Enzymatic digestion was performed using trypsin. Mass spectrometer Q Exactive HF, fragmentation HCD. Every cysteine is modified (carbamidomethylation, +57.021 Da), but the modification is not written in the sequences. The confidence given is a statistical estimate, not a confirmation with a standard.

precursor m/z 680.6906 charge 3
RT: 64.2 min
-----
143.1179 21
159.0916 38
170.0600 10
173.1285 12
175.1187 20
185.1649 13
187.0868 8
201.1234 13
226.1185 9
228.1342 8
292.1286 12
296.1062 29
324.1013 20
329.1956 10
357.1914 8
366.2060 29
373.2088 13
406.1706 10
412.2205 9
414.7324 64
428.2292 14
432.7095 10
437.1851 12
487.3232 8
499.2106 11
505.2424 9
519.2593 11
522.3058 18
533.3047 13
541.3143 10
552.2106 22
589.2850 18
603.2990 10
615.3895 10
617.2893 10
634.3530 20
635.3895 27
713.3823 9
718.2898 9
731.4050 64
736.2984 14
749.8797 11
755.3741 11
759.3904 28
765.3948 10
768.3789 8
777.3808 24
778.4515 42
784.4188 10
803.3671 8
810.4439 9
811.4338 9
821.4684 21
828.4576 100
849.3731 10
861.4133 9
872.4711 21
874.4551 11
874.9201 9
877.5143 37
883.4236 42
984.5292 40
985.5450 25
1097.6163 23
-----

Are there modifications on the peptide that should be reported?
Nope.

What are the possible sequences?
CYLDPSLNSLVYQNILK [very strong]

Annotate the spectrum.
296.1062 a(2)+; 324.1013 b(2)+; 437.1851 b(3)+; 487.3232 y(4)+; 552.2106 b(4)+; 615.3895 y(5)+; 718.2898 b(6)-H2O+; 736.2984 b(6)+; 778.4515 y(6)+; 849.3731 b(7)+; 877.5143 y(7)+

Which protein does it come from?
RPA-related protein RADX (RADX, Q6NSI4), residues 108 to 124.

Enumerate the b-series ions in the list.
b2, b3, b4, b6 and b7.